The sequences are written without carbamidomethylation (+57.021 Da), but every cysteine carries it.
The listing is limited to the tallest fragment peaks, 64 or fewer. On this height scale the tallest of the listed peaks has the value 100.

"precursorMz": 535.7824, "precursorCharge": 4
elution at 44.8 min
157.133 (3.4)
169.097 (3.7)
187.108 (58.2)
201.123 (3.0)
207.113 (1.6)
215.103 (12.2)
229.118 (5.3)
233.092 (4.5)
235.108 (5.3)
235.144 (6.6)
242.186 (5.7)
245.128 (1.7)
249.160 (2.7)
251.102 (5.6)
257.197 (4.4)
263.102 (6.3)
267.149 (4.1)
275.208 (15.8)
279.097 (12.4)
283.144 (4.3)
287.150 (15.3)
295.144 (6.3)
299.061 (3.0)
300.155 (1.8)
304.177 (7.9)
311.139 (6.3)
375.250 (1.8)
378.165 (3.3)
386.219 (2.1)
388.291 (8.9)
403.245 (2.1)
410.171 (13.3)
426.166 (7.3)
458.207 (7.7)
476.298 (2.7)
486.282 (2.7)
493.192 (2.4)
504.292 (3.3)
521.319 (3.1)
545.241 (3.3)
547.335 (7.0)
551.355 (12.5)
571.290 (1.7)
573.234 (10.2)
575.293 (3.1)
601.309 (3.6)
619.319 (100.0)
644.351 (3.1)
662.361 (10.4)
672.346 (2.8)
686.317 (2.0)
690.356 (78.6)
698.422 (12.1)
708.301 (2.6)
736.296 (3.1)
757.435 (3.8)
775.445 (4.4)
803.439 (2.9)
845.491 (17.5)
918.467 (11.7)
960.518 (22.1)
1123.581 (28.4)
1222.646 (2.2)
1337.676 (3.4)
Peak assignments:
y2	275.208
y3	388.291
y4	551.355
y5	698.422
y6	845.491
y7	960.518
y8	1123.581
y9	1222.646
y10	1337.676
b2	304.177
b3	403.245
b4	504.292
b5	619.319
b6	690.356
b7	803.439
b8	918.467
y2-18	257.197
b2-17	287.150
b3-17	386.219
b4-18	486.282
b5-18	601.309
b6-18	672.346
a3	375.250
a4	476.298
a6	662.361
a7	775.445
internal DV-28	187.108
internal VT	201.123
internal DV	215.103
internal ID	229.118
internal DF-28	235.108
internal IK	242.186
internal YD-28	251.102
internal DF	263.102
internal FF-28	267.149
internal YD	279.097
internal FY-28	283.144
internal FF	295.144
internal DAI	300.155
internal FY	311.139
internal DVY	378.165
internal DFF	410.171
internal YDF	426.166
internal FFY	458.207
internal DVYD	493.192
internal FFYI	571.290
internal YDFF	573.234
Best candidate: FRVTDAIDVYDFFYIKK (confident)
Modified residues: none
Formula: C104H150N22O27
Error: -1.7 ppm
Explained intensity: 91%
Backbone bonds with an ion: 14 of 16
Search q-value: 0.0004
From protein: High molecular weight rhoptry protein 2 (RhopH2, C0H571)
Species: Plasmodium falciparum

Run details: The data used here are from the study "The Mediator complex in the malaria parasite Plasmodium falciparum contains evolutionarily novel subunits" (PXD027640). Taxonomy: Plasmodium falciparum 3D7. Sample conditions: strain: 3D7; genotype: PfMed31 HA-tagged; treatment: bait: PfMed31-HA. Proteolysis was carried out with trypsin. Instrument of acquisition: Q Exactive.